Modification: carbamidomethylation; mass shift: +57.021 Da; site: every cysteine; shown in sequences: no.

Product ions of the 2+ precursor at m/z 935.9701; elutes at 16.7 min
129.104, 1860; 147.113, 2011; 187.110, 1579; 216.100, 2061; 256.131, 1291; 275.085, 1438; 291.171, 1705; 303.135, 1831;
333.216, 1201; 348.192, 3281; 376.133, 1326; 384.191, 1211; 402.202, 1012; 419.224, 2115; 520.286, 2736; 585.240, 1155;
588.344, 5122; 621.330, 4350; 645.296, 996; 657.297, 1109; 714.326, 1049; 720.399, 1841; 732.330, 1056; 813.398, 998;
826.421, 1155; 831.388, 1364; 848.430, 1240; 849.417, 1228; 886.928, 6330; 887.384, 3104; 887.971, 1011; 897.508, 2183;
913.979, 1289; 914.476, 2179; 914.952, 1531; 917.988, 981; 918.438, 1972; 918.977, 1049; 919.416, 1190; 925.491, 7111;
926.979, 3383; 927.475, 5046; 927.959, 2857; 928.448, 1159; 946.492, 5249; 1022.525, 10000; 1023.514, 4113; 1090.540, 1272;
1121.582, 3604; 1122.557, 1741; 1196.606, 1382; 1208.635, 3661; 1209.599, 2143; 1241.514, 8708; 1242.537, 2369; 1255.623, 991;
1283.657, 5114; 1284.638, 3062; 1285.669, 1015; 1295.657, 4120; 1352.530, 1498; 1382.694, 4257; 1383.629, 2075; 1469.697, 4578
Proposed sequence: VSSQSSSSVSSQVTTAGSGK
Confidence in the match: near certain, 99%
Modified residues: none
Formula: C73H127N23O34
Calculated monoisotopic mass: 1869.8916 Da
Mass error: +18.2 ppm
Intensity explained: 41%
Cleavages seen: 14 of 19
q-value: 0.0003
Source protein: CDKN2A-interacting protein (CDKN2AIP, Q9NXV6)
Location: 210-229
Protein's organism: Homo sapiens
Specificity: one end was not made by the enzyme
Fragment matches:
y11 1022.525
y16 1469.697
y7 621.330
y15 1382.694
y14 1295.657
y13 1208.635
y12 1121.582
y4 348.192
y6 520.286
y5 419.224
AGS internal 216.100
y1 147.113
b10-H2O 918.438
y1-H2O 129.104
y8 720.399
SSQ internal 303.135
y3 291.171
b2 187.110
b9-H2O 831.388
b3-H2O 256.131
b9 849.417
b4-H2O 384.191
b10-NH3 919.416
b8-H2O 732.330
b4 402.202
b7-H2O 645.296

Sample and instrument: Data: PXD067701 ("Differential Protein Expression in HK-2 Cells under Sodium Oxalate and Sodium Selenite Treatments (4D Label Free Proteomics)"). The biological source of the sample is Homo sapiens. Conditions of this sample: strain: HK-2; material: cells. Digest: trypsin. Run on Q Exactive, fragmented with HCD.